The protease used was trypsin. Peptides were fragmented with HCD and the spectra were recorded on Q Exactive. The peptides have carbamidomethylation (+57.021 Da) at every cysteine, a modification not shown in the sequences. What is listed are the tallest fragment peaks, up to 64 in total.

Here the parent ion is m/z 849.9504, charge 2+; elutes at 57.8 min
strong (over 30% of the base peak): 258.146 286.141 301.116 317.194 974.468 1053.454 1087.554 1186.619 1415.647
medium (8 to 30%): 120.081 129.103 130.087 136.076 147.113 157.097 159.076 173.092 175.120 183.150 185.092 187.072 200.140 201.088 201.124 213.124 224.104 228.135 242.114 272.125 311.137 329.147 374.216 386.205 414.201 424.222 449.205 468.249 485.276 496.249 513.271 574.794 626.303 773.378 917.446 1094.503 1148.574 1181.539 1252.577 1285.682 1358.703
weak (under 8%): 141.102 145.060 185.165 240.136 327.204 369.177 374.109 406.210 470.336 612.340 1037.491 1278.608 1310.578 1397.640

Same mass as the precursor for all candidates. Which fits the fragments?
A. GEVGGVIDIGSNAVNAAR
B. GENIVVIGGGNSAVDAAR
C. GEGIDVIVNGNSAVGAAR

Option B. The b and y ion matches total 6 for A, 12 for B and 4 for C.

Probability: 99%
Peak identities: 159.076 a2+; 175.120 y1+; 187.072 b2+; 228.135 int IGG; 240.136 int SAV-H2O; 258.146 int SAV; 286.141 int AVD; 301.116 b3+; 317.194 y3+; 327.204 int NIV; 386.205 a4+; 414.201 b4+; 485.276 a5+; 496.249 b5-NH3+; 513.271 b5+; 612.340 b6+; 917.446 y10+; 974.468 y11+; 1087.554 y12+; 1186.619 y13+; 1285.682 y14+